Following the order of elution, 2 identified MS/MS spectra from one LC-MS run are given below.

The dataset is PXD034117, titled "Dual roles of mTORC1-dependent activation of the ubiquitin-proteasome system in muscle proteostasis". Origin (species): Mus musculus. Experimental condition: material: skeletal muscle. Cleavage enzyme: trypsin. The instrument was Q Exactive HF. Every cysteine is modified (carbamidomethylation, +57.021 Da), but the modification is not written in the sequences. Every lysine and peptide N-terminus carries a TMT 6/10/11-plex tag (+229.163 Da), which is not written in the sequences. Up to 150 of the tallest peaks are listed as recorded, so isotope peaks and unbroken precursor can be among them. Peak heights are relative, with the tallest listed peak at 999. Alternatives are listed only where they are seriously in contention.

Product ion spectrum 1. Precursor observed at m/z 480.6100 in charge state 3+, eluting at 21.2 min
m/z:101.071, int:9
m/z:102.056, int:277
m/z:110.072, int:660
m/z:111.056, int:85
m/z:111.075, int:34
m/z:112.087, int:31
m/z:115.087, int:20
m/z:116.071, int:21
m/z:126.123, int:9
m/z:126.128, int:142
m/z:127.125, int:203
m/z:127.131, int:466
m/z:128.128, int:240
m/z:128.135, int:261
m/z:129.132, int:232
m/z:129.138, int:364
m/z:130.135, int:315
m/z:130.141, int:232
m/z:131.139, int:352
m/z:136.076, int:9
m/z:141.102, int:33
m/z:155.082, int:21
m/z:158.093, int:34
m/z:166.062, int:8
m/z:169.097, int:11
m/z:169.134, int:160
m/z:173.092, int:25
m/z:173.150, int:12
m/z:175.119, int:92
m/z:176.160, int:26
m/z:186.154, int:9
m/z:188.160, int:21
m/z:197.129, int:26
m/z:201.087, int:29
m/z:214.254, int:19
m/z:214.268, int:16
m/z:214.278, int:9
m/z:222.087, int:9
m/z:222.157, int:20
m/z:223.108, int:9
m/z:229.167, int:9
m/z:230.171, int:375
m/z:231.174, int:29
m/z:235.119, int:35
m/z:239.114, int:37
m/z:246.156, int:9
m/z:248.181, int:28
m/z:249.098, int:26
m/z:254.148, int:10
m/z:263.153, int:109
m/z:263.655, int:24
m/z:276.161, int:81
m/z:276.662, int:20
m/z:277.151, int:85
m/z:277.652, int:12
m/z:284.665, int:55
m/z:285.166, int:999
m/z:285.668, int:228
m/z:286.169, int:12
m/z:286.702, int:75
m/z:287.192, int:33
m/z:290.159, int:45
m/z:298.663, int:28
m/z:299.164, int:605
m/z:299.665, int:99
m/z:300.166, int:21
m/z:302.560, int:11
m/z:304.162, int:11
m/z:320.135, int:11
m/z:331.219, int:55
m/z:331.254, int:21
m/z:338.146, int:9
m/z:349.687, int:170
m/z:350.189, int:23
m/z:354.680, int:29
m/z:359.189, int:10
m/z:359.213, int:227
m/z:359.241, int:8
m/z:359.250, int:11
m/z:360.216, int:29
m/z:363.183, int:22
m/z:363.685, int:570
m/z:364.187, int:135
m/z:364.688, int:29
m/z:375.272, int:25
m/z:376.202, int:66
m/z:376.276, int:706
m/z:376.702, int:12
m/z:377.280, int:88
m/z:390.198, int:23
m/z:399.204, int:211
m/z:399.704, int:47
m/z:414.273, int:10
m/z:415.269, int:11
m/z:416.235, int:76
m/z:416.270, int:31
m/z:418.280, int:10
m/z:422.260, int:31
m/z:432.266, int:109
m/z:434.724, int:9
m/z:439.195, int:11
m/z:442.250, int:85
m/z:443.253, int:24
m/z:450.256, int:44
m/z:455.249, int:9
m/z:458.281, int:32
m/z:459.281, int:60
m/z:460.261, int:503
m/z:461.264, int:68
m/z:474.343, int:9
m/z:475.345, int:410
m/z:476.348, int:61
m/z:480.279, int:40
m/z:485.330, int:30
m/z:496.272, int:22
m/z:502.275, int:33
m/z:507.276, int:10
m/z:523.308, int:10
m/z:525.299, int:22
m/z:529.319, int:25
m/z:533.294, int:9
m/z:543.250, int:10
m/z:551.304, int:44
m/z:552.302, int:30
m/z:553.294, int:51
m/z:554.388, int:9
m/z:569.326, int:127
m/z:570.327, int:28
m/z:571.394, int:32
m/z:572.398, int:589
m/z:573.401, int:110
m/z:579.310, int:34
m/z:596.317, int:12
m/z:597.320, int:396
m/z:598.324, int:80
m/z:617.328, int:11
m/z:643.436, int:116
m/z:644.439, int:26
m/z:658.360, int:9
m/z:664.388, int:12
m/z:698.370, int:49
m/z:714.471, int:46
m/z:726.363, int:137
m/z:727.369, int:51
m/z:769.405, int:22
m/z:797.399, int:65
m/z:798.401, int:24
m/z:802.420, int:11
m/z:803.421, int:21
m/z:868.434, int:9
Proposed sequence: ETHEAAPVK
Estimated confidence: probable, 90%
Peak labels:
102.06 → imm(E)
110.07 → imm(H)
111.08 → imm(H) 13C
126.12 → reporter ion
126.13 → reporter ion
127.13 → reporter ion
127.13 → reporter ion
128.13 → reporter ion
128.14 → reporter ion
129.13 → reporter ion
129.14 → reporter ion
130.14 → reporter ion
130.14 → reporter ion
131.14 → reporter ion
141.10 → internal AP-CO
169.10 → internal AP
169.13 → internal PV-CO
173.09 → internal EA-CO
197.13 → internal PV
201.09 → internal EA
230.17 → intact tag
231.17 → intact tag 13C
239.11 → internal TH
286.70 → y(3)^2
290.16 → b(3)-H2O^2
299.16 → b(3)^2
299.67 → b(3)^2 13C
300.17 → b(3)^2 13C2
320.14 → internal HEA-H2O
331.22 → a(1)
338.15 → internal HEA
354.68 → b(4)-H2O^2
359.21 → b(1)
359.25 → y(1)-NH3
360.22 → b(1) 13C
363.69 → b(4)^2
364.19 → b(4)^2 13C
364.69 → b(4)^2 13C2
376.28 → y(1)
377.28 → y(1) 13C
390.20 → b(5)-H2O^2
399.20 → b(5)^2
399.70 → b(5)^2 13C
422.26 → y(6)^2
432.27 → a(2)
434.72 → b(6)^2
439.20 → internal THEA
442.25 → b(2)-H2O
443.25 → b(2)-H2O 13C
460.26 → b(2)
461.26 → b(2) 13C
475.35 → y(2)
476.35 → y(2) 13C
554.39 → y(3)-H2O
569.33 → a(3)
570.33 → a(3) 13C
572.40 → y(3)
573.40 → y(3) 13C
579.31 → b(3)-H2O
597.32 → b(3)
598.32 → b(3) 13C
643.44 → y(4)
644.44 → y(4) 13C
698.37 → a(4)
714.47 → y(5)
726.36 → b(4)
727.37 → b(4) 13C
769.41 → a(5)
797.40 → b(5)
798.40 → b(5) 13C
868.43 → b(6)

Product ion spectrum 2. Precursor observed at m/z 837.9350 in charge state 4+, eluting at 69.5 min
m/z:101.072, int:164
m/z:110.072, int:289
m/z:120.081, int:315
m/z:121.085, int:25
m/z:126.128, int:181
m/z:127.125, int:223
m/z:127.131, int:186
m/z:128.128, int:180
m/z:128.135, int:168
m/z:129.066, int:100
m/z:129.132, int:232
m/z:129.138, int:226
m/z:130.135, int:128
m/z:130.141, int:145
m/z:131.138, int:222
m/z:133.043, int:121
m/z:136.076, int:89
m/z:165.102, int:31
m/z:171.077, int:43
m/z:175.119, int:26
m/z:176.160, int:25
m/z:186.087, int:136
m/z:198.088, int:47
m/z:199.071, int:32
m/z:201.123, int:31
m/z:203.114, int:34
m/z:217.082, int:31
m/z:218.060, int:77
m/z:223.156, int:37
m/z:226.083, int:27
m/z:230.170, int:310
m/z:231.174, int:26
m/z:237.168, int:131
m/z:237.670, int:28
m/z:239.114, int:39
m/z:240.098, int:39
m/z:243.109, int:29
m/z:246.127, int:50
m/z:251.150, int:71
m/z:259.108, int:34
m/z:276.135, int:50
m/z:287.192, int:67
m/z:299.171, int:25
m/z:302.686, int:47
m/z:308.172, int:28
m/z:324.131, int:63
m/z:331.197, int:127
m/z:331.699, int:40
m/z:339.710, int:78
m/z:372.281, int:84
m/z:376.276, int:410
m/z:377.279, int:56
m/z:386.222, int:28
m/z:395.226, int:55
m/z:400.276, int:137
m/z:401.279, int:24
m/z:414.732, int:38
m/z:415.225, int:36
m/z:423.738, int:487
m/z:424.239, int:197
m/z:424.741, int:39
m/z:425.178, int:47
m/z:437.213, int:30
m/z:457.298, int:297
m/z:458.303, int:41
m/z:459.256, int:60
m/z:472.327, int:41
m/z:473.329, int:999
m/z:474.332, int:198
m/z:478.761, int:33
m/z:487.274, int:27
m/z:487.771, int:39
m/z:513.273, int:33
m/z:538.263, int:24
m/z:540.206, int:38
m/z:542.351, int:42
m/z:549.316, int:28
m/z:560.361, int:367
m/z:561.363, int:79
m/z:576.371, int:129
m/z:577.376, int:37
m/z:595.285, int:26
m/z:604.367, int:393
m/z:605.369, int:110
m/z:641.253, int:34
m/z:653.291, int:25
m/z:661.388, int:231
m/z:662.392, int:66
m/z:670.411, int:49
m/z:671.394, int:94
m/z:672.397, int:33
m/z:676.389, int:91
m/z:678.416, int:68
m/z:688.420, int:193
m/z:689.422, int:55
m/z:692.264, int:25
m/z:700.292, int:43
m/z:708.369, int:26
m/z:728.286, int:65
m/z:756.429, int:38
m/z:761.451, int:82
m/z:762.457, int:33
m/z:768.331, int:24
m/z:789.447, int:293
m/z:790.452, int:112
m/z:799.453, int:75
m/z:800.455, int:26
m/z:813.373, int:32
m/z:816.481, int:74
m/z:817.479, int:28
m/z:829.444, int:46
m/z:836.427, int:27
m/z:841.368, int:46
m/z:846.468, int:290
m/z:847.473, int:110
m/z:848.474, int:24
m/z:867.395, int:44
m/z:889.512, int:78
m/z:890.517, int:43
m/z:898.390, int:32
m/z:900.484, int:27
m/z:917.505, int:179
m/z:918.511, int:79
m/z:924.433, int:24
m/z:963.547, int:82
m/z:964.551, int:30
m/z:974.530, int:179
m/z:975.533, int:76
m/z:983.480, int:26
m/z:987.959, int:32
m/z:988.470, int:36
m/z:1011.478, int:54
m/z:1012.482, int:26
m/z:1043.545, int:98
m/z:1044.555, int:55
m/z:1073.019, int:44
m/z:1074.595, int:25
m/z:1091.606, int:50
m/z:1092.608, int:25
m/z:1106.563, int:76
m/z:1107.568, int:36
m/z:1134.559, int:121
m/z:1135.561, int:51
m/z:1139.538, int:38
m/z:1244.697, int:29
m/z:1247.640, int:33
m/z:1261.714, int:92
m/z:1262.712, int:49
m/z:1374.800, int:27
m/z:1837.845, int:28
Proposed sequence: GIGFGQGAGCLSTDTGEHLGLQFQQSPK
Estimated confidence: secure, 99%
Peak labels:
101.07 → imm(Q)
110.07 → imm(H)
120.08 → imm(F)
121.09 → imm(F) 13C
126.13 → reporter ion
127.13 → reporter ion
127.13 → reporter ion
128.13 → reporter ion
128.14 → reporter ion
129.07 → internal GA
129.13 → reporter ion
129.14 → reporter ion
130.14 → reporter ion
130.14 → reporter ion
131.14 → reporter ion
133.04 → imm(C(cam))
186.09 → internal GQ
199.07 → internal TD-H2O
201.12 → internal LS
217.08 → internal TD
218.06 → internal GC
223.16 → internal HL-CO
230.17 → intact tag
231.17 → intact tag 13C
237.17 → y(2)^2
237.67 → y(2)^2 13C
243.11 → internal GQG
251.15 → internal HL
276.14 → internal QF
287.19 → b(1)
299.17 → internal GLQ
308.17 → internal HLG
324.13 → internal GEH
372.28 → a(2)
376.28 → y(1)
377.28 → y(1) 13C
400.28 → b(2)
401.28 → b(2) 13C
425.18 → internal TGEH
437.21 → internal GEHL
457.30 → b(3)
458.30 → b(3) 13C
473.33 → y(2)
474.33 → y(2) 13C
542.35 → y(3)-H2O
560.36 → y(3)
561.36 → y(3) 13C
576.37 → a(4)
577.38 → a(4) 13C
604.37 → b(4)
605.37 → b(4) 13C
661.39 → b(5)
662.39 → b(5) 13C
670.41 → y(4)-H2O
671.39 → y(4)-NH3
672.40 → y(4)-NH3 13C
688.42 → y(4)
689.42 → y(4) 13C
756.43 → y(11)^2
761.45 → a(6)
762.46 → a(6) 13C
789.45 → b(6)
790.45 → b(6) 13C
799.45 → y(5)-NH3
800.46 → y(5)-NH3 13C
816.48 → y(5)
817.48 → y(5) 13C
829.44 → b(7)-NH3
846.47 → b(7)
847.47 → b(7) 13C
848.47 → b(7) 13C2
889.51 → a(8)
890.52 → a(8) 13C
900.48 → b(8)-NH3
917.51 → b(8)
918.51 → b(8) 13C
963.55 → y(6)
964.55 → y(6) 13C
974.53 → b(9)
975.53 → b(9) 13C
987.96 → b(18)^2
1073.02 → b(20)^2
1091.61 → y(7)
1092.61 → y(7) 13C
1106.56 → a(10)
1107.57 → a(10) 13C
1134.56 → b(10)
1135.56 → b(10) 13C
1247.64 → b(11)
1261.71 → y(9)
1262.71 → y(9) 13C
1374.80 → y(10)